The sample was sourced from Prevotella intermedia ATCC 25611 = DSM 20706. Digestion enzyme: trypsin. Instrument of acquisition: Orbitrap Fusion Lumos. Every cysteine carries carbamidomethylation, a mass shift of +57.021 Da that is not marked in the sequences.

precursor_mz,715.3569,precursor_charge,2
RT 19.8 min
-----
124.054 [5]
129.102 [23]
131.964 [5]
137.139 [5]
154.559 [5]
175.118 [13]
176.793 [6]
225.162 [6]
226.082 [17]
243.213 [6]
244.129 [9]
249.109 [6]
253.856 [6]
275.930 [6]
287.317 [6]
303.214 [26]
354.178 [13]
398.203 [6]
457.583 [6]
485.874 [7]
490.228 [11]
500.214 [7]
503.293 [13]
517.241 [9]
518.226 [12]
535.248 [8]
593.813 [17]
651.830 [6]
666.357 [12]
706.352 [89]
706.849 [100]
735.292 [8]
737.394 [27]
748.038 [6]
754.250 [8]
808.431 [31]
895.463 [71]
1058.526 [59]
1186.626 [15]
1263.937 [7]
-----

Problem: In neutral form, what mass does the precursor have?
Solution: That works out to 1428.699 Da: (m/z − 1.00728) × 2.

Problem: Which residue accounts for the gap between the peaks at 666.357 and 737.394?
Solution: The gap comes to 71.037. The residue that fits is alanine (A), residue mass 71.037.

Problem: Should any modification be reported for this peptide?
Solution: Modifications to report: none.

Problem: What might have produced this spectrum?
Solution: QDKYSAAYAEKR (near certain)

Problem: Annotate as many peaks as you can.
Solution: 175.118 y1; 226.082 b2-18; 244.129 int DK; 303.214 y2; 354.178 b3-18; 503.293 y4; 517.241 b4-18; 518.226 b4-17; 535.248 b4; 593.813 y10^2; 666.357 y5; 706.352 p-18^2; 706.849 p-17^2; 737.394 y6; 808.431 y7; 895.463 y8; 1058.526 y9; 1186.626 y10